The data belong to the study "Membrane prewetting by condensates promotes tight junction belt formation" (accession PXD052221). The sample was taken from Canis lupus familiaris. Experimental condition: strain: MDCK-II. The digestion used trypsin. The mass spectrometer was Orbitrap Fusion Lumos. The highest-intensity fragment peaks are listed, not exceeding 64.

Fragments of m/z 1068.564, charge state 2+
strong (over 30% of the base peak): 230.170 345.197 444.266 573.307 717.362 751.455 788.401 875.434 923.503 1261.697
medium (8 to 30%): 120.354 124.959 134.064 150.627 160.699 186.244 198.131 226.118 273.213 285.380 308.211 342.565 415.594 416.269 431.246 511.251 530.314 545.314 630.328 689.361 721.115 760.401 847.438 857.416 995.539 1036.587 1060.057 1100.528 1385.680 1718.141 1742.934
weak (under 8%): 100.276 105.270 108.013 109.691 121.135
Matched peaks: 751.455: y4, 923.503: y6 +GD, 1036.587: y7 +I, 1261.697: y9 +PQ, 345.197: b1 +[TMT6plex]-D, 444.266: b2 +V, 573.307: b3 +E, 630.328: b4 +G, 717.362: b5 +S, 788.401: b6 +A, 875.434: b7 +S, 1385.680: b12, 1742.934: b13 +K[TMT6plex], 857.416: b7-H2O, 416.269: a2, 545.314: a3, 760.401: a6, 847.438: a7, 1060.057: parent-NH3++, 226.118: internal PQ, 511.251: internal PQIGD, 530.314: internal GDK[TMT6plex], 230.170: whole tag
ID: [TMT6plex]-DVEGSASPQIGDK[TMT6plex]VEF, near certain, 99%
Modifications: a TMT 6/10/11-plex tag on the N-terminus and a TMT 6/10/11-plex tag on K13 | Molecular formula: C88[13C]8H152N20[15N]2O32 | Theoretical neutral mass: 2135.1152 Da | Explained intensity: 76% | Bond coverage: 11 of 15 | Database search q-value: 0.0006 | Protein match: Cold shock domain-containing protein E1 (CSDE1, A0A8C0S5A5) | Position in protein: 522-537 | Species: Canis lupus | Cleavage: one end was not made by the enzyme